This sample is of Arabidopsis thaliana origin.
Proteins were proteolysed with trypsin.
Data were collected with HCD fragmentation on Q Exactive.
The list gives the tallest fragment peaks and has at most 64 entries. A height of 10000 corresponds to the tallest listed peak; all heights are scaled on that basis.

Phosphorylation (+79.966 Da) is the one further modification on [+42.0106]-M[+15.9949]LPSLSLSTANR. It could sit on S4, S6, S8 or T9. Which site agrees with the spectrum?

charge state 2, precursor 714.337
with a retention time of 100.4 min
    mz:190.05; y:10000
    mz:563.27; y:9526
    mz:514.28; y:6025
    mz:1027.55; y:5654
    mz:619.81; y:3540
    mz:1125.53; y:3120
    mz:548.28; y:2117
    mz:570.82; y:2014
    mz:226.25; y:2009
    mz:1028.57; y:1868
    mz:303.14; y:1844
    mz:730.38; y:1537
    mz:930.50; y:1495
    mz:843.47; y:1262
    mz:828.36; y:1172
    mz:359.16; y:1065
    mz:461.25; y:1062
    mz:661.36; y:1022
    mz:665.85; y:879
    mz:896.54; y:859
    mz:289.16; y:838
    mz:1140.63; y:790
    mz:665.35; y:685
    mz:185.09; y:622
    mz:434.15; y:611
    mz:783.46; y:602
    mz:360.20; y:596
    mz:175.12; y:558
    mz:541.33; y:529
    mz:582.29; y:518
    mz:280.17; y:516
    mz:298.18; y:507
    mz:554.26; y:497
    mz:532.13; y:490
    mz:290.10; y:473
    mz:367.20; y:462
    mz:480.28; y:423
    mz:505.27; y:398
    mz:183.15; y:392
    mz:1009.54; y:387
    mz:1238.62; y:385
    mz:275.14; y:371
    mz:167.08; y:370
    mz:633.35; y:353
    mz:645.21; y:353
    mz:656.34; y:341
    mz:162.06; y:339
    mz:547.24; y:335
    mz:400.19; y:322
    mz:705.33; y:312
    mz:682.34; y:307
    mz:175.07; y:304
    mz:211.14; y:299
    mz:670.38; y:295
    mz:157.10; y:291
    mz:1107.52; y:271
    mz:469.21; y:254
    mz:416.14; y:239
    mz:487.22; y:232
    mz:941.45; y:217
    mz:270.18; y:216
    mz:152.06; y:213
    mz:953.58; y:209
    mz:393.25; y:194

Putting the modification on S6 matches b4 at 487.22, y7 at 828.36 and y8 at 941.45; putting it on S4 does not. Fits S6, not S8: y5 at 548.28 and y6 at 661.36. Take y4 at 461.25, y5 at 548.28 and y6 at 661.36: this evidence fits S6 and not T9. Site = S6; peptide = [+42.0106]-M[+15.9949]LPSLS[+79.9663]LSTANR.

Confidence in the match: almost certain
Interpreted peaks:
157.10,int. PS-CO
162.06,a1
167.08,int. PS-H2O
175.12,y1
183.15,int. LP-CO
185.09,int. PS
190.05,b1
211.14,int. LP
275.14,a2
280.17,int. LPS-H2O
289.16,y2
298.18,int. LPS
303.14,b2
360.20,y3
400.19,b3
461.25,y4
469.21,b4-H2O
487.22,b4
514.28,y10-H3PO4++
548.28,y5
554.26,y10-H2O++
563.27,y10++
570.82,y11-H3PO4++
582.29,b5-H2O
619.81,y11++
661.36,y6
665.35,p-H3PO4++
665.85,p-H3PO4++ 13C
682.34,p-CH4SO++
705.33,p-H2O++
730.38,y7-H3PO4
828.36,y7
843.47,y8-H3PO4
930.50,y9-H3PO4
941.45,y8
1027.55,y10-H3PO4
1107.52,y10-H2O
1125.53,y10
1140.63,y11-H3PO4
1238.62,y11